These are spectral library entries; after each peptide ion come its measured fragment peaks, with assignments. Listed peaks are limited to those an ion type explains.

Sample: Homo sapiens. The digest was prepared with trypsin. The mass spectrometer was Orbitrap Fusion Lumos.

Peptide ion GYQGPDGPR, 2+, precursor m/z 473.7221
136.076,32.2 Y immonium
158.092,6.0 y1-NH3
175.119,24.4 y1
193.097,79.1 a2
221.092,20.6 b2
262.135,10.4 y5-H2O^2+
271.139,9.4 y5^2+
272.171,12.1 y2
329.193,52.3 y3
349.150,10.0 b3
354.674,32.0 y7-H2O^2+
363.679,7.8 y7^2+
406.172,4.5 b4
445.213,6.7 y8^2+
541.272,24.2 y5
598.294,100.0 y6
708.343,4.2 y7-H2O
709.325,26.7 y7-NH3
726.353,35.5 y7
P(correct): 99%

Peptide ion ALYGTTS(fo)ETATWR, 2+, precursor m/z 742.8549
136.076,100.0 Y immonium
157.133,40.7 a2
175.119,48.2 y1
185.128,33.9 b2
221.091,12.9 internal YG
462.242,12.0 y3
531.747,6.0 y9-H2O^2+
533.282,13.8 y4
560.255,12.1 y10-H2O^2+
634.328,15.1 y5
641.787,23.9 y11-H2O^2+
763.371,13.9 y6
878.398,54.3 y7
979.446,61.1 y8
1080.496,47.4 y9
1119.507,14.0 y10-H2O
1137.515,87.0 y10
1282.561,12.5 y11-H2O
1300.578,44.3 y11
P(correct): 90%